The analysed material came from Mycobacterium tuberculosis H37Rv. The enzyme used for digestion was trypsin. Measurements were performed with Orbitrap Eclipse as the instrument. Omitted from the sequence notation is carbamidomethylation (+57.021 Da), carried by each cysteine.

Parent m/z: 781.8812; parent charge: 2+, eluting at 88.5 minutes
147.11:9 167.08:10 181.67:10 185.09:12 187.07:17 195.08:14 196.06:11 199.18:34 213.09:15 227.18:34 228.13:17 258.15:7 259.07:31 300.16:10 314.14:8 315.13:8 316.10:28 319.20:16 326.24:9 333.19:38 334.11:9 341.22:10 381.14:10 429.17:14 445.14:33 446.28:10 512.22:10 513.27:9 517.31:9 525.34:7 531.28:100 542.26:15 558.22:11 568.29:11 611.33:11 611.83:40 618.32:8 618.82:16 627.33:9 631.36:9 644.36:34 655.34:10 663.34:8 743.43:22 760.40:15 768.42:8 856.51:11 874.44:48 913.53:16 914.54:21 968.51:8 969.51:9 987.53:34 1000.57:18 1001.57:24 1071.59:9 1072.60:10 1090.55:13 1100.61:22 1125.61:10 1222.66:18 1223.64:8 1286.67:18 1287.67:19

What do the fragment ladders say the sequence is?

The precursor ion (m/z 781.8812, charge 2+) has a neutral mass of 1561.748 Da.

y series | from C-terminus | start H2O + H+ (19.018):
y1 147.11: +128.09 = K
y2 333.19: +186.08 = W
y3 446.28: +113.09 = L/I
y4 517.31: +71.03 = A
y5 631.36: +114.05 = N
y6 760.40: +129.04 = E
y7 874.44: +114.04 = N
y8 987.53: +113.09 = L/I
y9 1100.61: +113.08 = L/I
y 1286.67: +186.06 = a gap consistent with W, or A + D, or E + G
Final y -> MH+: 276.09 = a gap consistent with E + M(+15.99)

What the steps support is [276.09 Da][186.06 Da]LLNENALWK; they leave the rest open. Leu and Ile weigh the same, so both are written L.

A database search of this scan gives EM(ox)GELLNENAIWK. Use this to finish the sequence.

EM(ox) weighs 276.078, for the gap of 276.09.
GE weighs 186.064, for the gap of 186.06.
The peptide's calculated mass is 1561.745 Da.

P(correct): 0.99
Annotated peaks: 874.44 (y7), 333.19 (y2), 987.53 (y8), 445.14 (b4-H2O), 259.07 (b2-H2O), 316.10 (b3-H2O), 1100.61 (y9), 1287.67 (y11 isotope), 1286.67 (y11), 213.09 (b2-CH4SO), 760.40 (y6), 429.17 (internal NENA), 558.22 (b5-H2O), 446.28 (y3), 300.16 (internal GEL), 341.22 (internal LLN), 631.36 (y5), 517.31 (y4), 147.11 (y1), 969.51 (y8-H2O), 334.11 (b3), 315.13 (internal ENA)
Probable co-eluting peptide: ILVQANEAETTTASGLVIPDTAK (3+, m/z 781.42): 227.18 (b2), 319.20 (y3), 326.24 (b3), 525.34 (b5), 531.28 (y5), 644.36 (y6), 743.43 (y7), 768.42 (b7), 913.53 (y9), 1000.57 (y10)